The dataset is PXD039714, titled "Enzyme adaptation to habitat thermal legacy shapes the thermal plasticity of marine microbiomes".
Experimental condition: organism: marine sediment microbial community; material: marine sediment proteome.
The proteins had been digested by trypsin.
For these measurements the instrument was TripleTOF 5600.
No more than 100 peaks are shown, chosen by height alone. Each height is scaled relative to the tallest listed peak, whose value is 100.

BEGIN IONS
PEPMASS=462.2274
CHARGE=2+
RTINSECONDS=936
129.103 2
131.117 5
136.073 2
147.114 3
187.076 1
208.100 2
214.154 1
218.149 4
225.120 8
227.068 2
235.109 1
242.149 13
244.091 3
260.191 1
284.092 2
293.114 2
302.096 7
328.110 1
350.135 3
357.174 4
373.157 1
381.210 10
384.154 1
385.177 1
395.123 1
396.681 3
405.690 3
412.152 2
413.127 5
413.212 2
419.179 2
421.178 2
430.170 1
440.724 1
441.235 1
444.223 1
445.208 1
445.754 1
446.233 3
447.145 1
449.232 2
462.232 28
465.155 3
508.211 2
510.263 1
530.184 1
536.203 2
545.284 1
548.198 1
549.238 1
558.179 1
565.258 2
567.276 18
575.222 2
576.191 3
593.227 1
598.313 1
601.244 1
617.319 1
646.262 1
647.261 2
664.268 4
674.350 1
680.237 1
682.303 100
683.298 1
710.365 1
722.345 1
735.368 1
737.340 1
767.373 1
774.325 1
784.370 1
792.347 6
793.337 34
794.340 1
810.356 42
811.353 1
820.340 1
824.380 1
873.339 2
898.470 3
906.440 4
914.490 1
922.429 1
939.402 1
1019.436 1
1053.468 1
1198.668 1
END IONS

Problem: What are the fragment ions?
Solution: [(147.11, "y1 +K"), (218.15, "y2 +A"), (381.21, "y3 +Y"), (510.26, "y4 +E"), (567.28, "y5 +G"), (682.30, "y6 +D"), (810.36, "y7 +Q"), (405.69, "y7 2+"), (242.15, "b2 +IQ"), (357.17, "b3 +D"), (129.10, "y1-H2O"), (792.35, "y7-H2O"), (793.34, "y7-NH3"), (396.68, "y7-H2O 2+"), (225.12, "b2-NH3"), (214.15, "a2"), (235.11, "int(YA)"), (244.09, "int(QD)"), (293.11, "int(EY)"), (302.10, "int(DGE)"), (350.14, "int(GEY)"), (136.07, "immonium Y"), (794.34, "y7-NH3 M+1"), (811.35, "y7 M+1")]

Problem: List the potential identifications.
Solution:
1) IQDGEYAK, 99%

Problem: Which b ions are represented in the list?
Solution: b2 and b3.